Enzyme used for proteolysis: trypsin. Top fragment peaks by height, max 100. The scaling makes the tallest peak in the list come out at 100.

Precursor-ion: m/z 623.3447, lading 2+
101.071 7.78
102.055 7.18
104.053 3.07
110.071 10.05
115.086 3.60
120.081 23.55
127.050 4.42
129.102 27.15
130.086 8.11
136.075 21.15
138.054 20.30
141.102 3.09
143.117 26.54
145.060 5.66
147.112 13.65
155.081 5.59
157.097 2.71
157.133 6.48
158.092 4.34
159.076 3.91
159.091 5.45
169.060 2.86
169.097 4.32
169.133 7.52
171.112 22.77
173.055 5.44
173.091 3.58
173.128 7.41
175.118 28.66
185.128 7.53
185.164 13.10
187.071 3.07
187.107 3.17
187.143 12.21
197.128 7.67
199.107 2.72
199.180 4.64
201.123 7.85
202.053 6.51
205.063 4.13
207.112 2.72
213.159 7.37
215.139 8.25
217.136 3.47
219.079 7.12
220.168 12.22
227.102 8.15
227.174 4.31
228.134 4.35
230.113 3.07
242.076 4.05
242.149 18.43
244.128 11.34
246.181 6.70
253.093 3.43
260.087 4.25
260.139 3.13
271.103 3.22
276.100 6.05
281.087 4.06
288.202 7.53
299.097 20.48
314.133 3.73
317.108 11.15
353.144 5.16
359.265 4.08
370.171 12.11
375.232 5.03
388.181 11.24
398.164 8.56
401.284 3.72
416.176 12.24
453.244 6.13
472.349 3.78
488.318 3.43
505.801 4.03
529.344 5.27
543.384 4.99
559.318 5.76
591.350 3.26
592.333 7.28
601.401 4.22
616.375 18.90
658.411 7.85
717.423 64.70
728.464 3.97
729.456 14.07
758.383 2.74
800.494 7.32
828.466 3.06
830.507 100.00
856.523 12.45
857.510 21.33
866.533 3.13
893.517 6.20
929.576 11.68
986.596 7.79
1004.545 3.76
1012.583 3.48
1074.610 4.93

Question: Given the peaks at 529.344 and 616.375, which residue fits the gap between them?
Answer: The difference is 87.031, which corresponds to serine (S), residue mass 87.032.

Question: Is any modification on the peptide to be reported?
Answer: Yes. Modification list: deamidation on N2.

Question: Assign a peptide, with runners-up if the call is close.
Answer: GN(+0.98)SGVITSQILR
Confidence in the match: almost certain
Close rivals: nothing close

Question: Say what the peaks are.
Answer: {"175.118": "y(1)", "288.202": "y(2)", "401.284": "y(3)", "529.344": "y(4)", "616.375": "y(5)", "717.423": "y(6)", "830.507": "y(7)", "929.576": "y(8)", "986.596": "y(9)", "173.055": "b(2)", "260.087": "b(3)", "317.108": "b(4)", "416.176": "b(5)", "158.092": "y(1)-NH3", "242.076": "b(3)-H2O", "299.097": "b(4)-H2O", "398.164": "b(5)-H2O", "145.060": "a(2)", "388.181": "a(5)", "244.128": "int. SGV", "101.071": "imm Q"}

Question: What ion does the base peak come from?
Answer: Peak m/z 830.507 -> y(7): the last 7 residues (ITSQILR), charge 1+.

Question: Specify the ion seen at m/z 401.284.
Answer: The ion y(3) accounts for m/z 401.284: the last 3 residues (ILR), charge 1+.

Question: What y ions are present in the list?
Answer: y1, y2, y3, y4, y5, y6, y7, y8 and y9.